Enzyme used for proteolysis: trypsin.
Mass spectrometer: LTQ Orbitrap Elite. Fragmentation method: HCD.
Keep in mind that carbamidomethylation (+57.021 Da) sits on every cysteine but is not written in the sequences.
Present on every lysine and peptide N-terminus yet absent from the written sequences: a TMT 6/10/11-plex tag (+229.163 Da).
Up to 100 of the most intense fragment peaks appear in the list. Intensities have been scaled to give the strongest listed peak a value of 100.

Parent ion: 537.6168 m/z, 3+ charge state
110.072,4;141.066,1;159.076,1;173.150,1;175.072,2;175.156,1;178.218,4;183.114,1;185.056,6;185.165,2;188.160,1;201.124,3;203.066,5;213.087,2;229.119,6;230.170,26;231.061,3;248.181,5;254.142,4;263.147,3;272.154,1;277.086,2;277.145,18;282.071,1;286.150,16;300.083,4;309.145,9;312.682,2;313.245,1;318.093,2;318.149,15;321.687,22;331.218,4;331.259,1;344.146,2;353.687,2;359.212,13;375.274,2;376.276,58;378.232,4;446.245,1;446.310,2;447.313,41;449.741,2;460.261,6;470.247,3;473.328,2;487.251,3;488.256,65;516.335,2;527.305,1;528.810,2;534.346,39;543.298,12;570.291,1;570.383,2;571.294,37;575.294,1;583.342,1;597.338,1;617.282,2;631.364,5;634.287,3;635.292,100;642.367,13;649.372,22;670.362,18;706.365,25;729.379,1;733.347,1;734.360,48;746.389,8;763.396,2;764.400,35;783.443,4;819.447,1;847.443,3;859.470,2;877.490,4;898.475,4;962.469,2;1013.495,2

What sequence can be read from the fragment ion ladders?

The precursor at m/z 537.6168, charge 3+, has a neutral mass of 1609.829 Da.

y series | from C-terminus | start H2O + H+ (19.018):
y1 376.276: +357.258 = K(+229.16)
y2 447.313: +71.037 = A
y3 534.346: +87.033 = S
y4 649.372: +115.026 = D
y5 764.400: +115.028 = D
y6 877.490: +113.090 = L/I
Spacing between the final y ion and MH+: 733.35 = a gap, left open

Here is the b series, read from the N-terminus and starting from a proton (1.007):
b1 359.212: +358.205 = E with the terminal +229.16
b2 488.256: +129.044 = E
b3 635.292: +147.036 = M(+15.99)
b4 734.360: +99.068 = V
b5 847.443: +113.083 = L/I
b6 962.469: +115.026 = D

This spectrum was matched to EEM[Oxidation]VLDDSAK, which has a computed mass of 1609.827 Da. The masses do not tell L from I, so that choice is not read from the ladders.

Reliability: near certain
Peak assignments:
* 141.066 = int(SA-18)
* 159.076 = int(SA)
* 175.072 = int(DS-28)
* 185.056 = int(DS-18)
* 201.124 = int(LD-28)
* 203.066 = int(DS)
* 229.119 = int(LD)
* 230.170 = intact tag
* 231.061 = int(DD)
* 277.086 = int(EM[Oxidation])
* 300.083 = int(DDS-18)
* 318.093 = int(DDS)
* 331.218 = a1
* 344.146 = int(LDD)
* 359.212 = b1
* 376.276 = y1
* 447.313 = y2
* 460.261 = a2
* 470.247 = b2-18
* 488.256 = b2
* 516.335 = y3-18
* 534.346 = y3
* 571.294 = b3-64
* 617.282 = b3-18
* 631.364 = y4-18
* 635.292 = b3
* 649.372 = y4
* 670.362 = b4-64
* 706.365 = a4
* 734.360 = b4
* 746.389 = y5-18
* 764.400 = y5
* 783.443 = b5-64
* 819.447 = a5
* 847.443 = b5
* 859.470 = y6-18
* 877.490 = y6
* 898.475 = b6-64
* 962.469 = b6
* 1013.495 = b7-64